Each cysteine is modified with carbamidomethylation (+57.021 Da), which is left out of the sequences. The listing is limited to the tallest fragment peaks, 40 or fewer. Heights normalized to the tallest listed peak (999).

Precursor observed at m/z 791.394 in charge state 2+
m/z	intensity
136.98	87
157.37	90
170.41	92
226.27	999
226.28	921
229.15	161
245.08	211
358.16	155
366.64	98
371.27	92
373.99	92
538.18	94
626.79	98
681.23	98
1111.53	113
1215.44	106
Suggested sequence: EDLLEDYPHLQPL, very likely, 90%
PTMs: none | Formula: C72H108N16O24 | Monoisotopic mass: 1580.7722 Da | Backbone bonds with an ion: 4 of 12 | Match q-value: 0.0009 | Observed mass: 1580.773 Da | Residues the ladder does not order: E1-D2, E5-Q11, P12-L13
Identified fragments: 229.15: y(2) | 245.08: b(2) | 358.16: b(3) | 1111.53: y(9)

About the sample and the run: Species in the dataset: Synechocystis sp. PCC 6803 and Chlamydomonas reinhardtii. Conditions of this sample: extract: co-immunoprecipitation eluate, in-gel trypsin digest. The digesting enzyme was trypsin. The fragmentation method was HCD.